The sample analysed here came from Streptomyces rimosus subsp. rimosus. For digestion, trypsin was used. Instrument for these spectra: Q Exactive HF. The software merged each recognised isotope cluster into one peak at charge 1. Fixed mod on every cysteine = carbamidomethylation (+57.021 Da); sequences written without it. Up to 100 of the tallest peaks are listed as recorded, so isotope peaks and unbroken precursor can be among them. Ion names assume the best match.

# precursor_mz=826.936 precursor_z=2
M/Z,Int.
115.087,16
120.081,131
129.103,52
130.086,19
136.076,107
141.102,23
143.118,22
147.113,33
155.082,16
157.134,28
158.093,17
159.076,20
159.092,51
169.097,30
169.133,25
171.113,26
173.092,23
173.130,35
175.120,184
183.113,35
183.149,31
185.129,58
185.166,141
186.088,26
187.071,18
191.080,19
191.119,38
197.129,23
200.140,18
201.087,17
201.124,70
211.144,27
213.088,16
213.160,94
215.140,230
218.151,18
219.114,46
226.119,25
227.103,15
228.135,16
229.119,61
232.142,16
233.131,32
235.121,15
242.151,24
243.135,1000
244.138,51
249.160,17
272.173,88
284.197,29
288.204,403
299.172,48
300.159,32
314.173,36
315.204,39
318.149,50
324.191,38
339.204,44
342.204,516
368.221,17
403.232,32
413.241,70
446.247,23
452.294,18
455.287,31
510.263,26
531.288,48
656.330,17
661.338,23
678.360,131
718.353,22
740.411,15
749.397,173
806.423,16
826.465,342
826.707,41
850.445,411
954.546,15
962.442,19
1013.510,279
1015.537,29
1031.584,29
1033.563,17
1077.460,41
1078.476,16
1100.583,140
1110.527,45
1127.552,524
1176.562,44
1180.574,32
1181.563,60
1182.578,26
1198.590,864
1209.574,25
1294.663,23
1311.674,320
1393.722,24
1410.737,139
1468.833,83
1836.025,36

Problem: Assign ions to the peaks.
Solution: 175.12 is y1 +R, 288.20 is y2 +L, 403.23 is y3 +D, 531.29 is y4 +Q, 678.36 is y5 +F, 749.40 is y6 +A, 850.45 is y7 +T, 1013.51 is y8 +Y, 1127.55 is y9 +N, 1198.59 is y10 +A, 1311.67 is y11 +I, 1410.74 is y12 +V, 243.14 is b2 +IE, 342.20 is b3 +V, 455.29 is b4 +I, 158.09 is y1-NH3, 661.34 is y5-NH3, 1110.53 is y9-NH3, 1180.57 is y10-H2O, 1181.56 is y10-NH3, 1393.72 is y12-NH3, 324.19 is b3-H2O, 215.14 is a2, 155.08 is internal TA-H2O, 157.13 is internal IA-CO, 173.09 is internal TA, 185.13 is internal IA, 185.17 is internal VI-CO, 186.09 is internal AN, 191.12 is internal AF-CO, 201.12 is internal EV-CO, 213.16 is internal VI, 219.11 is internal AF, 229.12 is internal EV, 284.20 is internal VIA, 299.17 is internal IAN, 413.24 is internal EVIA, 120.08 is imm. F, 136.08 is imm. Y, 244.14 is b2 13C

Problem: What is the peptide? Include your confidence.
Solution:
  IEVIANYTAFQDLR (prob. 99%)

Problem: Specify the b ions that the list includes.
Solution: b2, b3 and b4.

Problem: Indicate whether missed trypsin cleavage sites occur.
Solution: None were missed.

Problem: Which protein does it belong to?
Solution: Lipid II isoglutaminyl synthase (glutamine-hydrolyzing) subunit MurT (murT, A0ABY3ZEP3), residues 394 to 407.